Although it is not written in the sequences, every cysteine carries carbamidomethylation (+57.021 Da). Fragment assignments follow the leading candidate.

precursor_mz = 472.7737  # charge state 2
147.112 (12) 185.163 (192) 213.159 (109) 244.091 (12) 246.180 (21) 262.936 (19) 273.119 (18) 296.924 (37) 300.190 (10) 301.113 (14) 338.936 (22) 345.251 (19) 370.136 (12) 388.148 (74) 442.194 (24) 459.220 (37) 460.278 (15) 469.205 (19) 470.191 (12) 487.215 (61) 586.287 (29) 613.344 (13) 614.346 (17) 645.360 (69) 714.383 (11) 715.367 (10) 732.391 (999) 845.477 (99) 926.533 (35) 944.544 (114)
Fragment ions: 147.112 [y1]; 246.180 [y2]; 345.251 [y3]; 460.278 [y4]; 645.360 [y6]; 732.391 [y7]; 845.477 [y8]; 213.159 [b2]; 300.190 [b3]; 714.383 [y7-H2O]; 715.367 [y7-NH3]; 185.163 [a2]; 944.544 [precursor]; 244.091 [internal QD]; 273.119 [internal SGQ]; 301.113 [internal GQD]; 388.148 [internal SGQD]
Peptide candidates:
1) VISGQDVVK	firm
Calculated mass: 943.5338 Da
Explained intensity: 84%
Bond coverage: 7 of 8
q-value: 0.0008

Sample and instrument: Species sampled: Schistosoma haematobium. Adult/egg ES from 72 h serum-free Basch culture, tegument by freeze/thaw/vortex, SEA by urea/SDS lysis; OFFGEL fractionation (24 fractions) or in-solution trypsin digest; C18 nanoLC, TripleTOF 5600 DDA (IDA, top 20). Recorded for this sample: strain: Egyptian strain. Protein cleavage by trypsin. The measurements were made on TripleTOF 5600.